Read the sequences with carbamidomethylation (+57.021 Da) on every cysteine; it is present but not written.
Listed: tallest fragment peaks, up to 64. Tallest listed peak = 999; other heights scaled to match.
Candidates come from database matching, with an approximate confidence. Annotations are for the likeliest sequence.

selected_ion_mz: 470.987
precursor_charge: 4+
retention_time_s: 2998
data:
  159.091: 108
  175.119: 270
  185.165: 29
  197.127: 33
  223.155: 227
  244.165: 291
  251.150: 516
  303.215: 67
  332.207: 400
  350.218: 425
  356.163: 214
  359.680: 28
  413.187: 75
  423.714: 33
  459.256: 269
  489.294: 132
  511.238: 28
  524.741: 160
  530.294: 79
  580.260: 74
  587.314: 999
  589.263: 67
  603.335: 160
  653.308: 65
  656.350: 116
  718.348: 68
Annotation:
b2	251.15
b3	350.22
b3-H2O	332.21
y1	175.12
a2	223.16
y4	603.34
y8 2+	524.74
y3	489.29
imm. W	159.09
y9-H2O 2+	580.26
y9 2+	589.26
y2	303.22
y10 2+	653.31
y6 2+	423.71
int VP	197.13
y12 3+	511.24
Suggested sequence: HLVPEKESDNENWKR [confident, 99%]
PTMs: none
Share of listed intensity explained: 56%
Cleavages seen: 10 of 14
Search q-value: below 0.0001
Protein match: ATP/GTP-binding protein of the AAA+ family (PP_1876, Q88LQ3)
Protein positions: 186-200
Species: Pseudomonas putida
Measured neutral mass: 1879.919 Da
Residues whose order the peaks leave open: H1-L2, P4-E5, S8-D9, N10-E11

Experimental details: The sample was taken from Pseudomonas putida KT2440. The study asks how loss of the tRNA pseudouridine synthases TruA or RluA changes the proteome of Pseudomonas putida, in relation to an elevated mutation frequency. Wild-type, truA deletion and rluA deletion strains were grown in three independent cultures each to mid-log phase and compared by label-free whole-cell proteomics. Experimental condition: strain: PaW85 (KT2440 isogenic); material: whole cells; genotype: wild type; medium: M9 glucose + casamino acids; time: mid-log phase. Peptides were generated by digestion with trypsin. The mass spectrometer used for acquisition was LTQ Orbitrap XL.